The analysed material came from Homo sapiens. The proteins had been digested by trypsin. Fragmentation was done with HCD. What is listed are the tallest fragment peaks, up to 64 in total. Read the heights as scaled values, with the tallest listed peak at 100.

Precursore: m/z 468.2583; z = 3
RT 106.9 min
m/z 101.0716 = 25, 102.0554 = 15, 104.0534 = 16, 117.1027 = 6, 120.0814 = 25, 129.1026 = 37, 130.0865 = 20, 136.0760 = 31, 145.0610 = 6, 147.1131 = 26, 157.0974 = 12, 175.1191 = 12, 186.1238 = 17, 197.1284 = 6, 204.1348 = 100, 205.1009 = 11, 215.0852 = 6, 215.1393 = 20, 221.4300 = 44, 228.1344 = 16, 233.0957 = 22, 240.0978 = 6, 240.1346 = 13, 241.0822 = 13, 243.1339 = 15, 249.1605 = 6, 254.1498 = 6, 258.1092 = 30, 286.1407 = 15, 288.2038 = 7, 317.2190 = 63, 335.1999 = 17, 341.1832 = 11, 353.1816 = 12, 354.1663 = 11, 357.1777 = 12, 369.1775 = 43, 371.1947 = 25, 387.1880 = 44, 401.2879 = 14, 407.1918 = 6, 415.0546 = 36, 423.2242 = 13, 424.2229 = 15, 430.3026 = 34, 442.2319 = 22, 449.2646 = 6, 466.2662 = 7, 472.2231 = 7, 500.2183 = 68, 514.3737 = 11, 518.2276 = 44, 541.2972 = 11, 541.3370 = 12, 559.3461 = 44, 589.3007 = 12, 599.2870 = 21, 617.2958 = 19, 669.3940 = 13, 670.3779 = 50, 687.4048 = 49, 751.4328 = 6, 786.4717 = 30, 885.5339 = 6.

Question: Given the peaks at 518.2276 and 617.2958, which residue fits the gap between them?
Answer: The residue mass of valine (V) is 99.0684, which matches the gap of 99.0682.

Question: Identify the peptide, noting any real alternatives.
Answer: N(+0.98)GLTMVVQELLGK (confidence 0.99)

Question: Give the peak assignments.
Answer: 147.11 y1 | 204.13 y2 | 317.22 y3 | 430.30 y4 | 559.35 y5 | 687.40 y6 | 786.47 y7 | 885.53 y8 | 286.14 b3 | 387.19 b4 | 518.23 b5 | 617.30 b6 | 129.10 y1-H2O | 130.09 y1-NH3 | 186.12 y2-H2O | 541.34 y5-H2O | 669.39 y6-H2O | 670.38 y6-NH3 | 335.20 y6-H2O 2+ | 369.18 b4-H2O | 500.22 b5-H2O | 599.29 b6-H2O | 145.06 a2 | 589.30 a6 | 197.13 internal-LT-H2O | 205.10 internal-TM-CO | 215.09 internal-TM-H2O | 215.14 internal-LT | 228.13 internal-VQ | 233.10 internal-TM | 240.10 internal-QE-H2O | 243.13 internal-EL | 258.11 internal-QE | 353.18 internal-QEL-H2O | 357.18 internal-VQE | 371.19 internal-QEL | 101.07 immonium Q | 102.06 immonium E | 104.05 immonium M

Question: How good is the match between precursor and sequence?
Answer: Against the calculated m/z of 468.2585, the error is -0.5 ppm.